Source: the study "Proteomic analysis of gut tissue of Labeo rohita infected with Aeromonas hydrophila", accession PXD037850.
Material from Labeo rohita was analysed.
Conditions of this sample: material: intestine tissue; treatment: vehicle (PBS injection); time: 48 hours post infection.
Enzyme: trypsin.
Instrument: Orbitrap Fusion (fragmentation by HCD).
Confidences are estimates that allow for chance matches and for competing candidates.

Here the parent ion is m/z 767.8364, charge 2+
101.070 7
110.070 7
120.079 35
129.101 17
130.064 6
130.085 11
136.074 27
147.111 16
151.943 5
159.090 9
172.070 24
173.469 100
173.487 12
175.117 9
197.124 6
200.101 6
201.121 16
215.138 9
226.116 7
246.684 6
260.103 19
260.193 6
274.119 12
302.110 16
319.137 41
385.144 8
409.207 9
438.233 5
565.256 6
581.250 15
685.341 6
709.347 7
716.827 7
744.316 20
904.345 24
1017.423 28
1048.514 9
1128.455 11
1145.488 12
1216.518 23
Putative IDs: {"NGFAQLC(+57.02)YGDFDK": "99%"}
Mods: carbamidomethylation on C7; Theoretical neutral mass: 1533.6558 Da; Matched intensity: 57%; Bonds covered: 9 of 12; Source protein: glutathione transferase (ROHU_018501, A0A498LT46); Protein's organism: Labeo rohita; Precursor neutral mass: 1533.658 Da; Residues whose order the peaks leave open: N1-G2, G9-D10, F11-D12
Peak identities: 101.070 = immonium Q, 120.079 = immonium F, 129.101 = y1-18, 130.085 = y1-17, 136.074 = immonium Y, 147.111 = y1, 172.070 = b2, 200.101 = internal AQ, 274.119 = internal LC(+57.02), 302.110 = b3-17, 319.137 = b3, 409.207 = y3, 581.250 = y5, 744.316 = y6, 904.345 = y7, 1017.423 = y8, 1128.455 = y9-17, 1145.488 = y9, 1216.518 = y10